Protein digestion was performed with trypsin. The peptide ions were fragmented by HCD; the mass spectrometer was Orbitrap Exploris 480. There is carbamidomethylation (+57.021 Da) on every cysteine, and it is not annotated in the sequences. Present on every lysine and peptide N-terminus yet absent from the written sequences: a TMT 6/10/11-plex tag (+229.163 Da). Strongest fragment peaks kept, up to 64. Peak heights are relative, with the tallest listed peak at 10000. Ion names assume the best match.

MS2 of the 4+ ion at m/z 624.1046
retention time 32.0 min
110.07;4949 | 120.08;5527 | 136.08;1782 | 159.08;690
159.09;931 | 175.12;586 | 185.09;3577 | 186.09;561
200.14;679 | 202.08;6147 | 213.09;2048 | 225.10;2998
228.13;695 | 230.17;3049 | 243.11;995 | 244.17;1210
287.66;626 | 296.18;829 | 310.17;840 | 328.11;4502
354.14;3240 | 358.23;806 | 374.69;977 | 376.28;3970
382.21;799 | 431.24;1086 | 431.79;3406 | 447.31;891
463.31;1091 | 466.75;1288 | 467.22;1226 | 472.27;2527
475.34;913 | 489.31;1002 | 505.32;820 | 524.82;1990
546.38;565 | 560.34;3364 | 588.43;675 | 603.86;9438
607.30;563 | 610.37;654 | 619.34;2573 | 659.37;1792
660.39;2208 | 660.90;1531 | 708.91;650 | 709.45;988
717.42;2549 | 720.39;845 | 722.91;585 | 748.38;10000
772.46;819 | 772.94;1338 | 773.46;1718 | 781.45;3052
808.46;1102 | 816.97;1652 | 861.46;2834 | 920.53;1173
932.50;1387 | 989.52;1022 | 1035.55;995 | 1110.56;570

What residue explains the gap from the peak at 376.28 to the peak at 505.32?
The match is glutamate (E): gap 129.04, residue mass 129.04.

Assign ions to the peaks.
y1 +K = 376.28; y2 +E = 505.32; y3²⁺ +K = 431.79; y4²⁺ +D = 489.31; y5²⁺ +A = 524.82; y6²⁺ +A = 560.34; y7²⁺ +S = 603.86; y9²⁺ +NL = 717.42; y11²⁺ +GA = 781.45; y12²⁺ +A = 816.97; b1 +Q = 358.23; b2 +N = 472.27; b3 +F = 619.34; b4 +E = 748.38; b5 +I = 861.46; b6 +A = 932.50; b7 +G = 989.52; y9-NH3²⁺ = 708.91; y11-NH3²⁺ = 772.94; y12-NH3²⁺ = 808.46; a4 = 720.39; int(SA) = 159.08; int(AN) = 186.09; int(NL-CO) = 200.14; int(NL) = 228.13; int(GAN) = 243.11; imm(F) = 120.08; cleaved tag = 230.17

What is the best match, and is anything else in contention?
QNFEIAGANLSAADKEK
Posterior probability: 0.99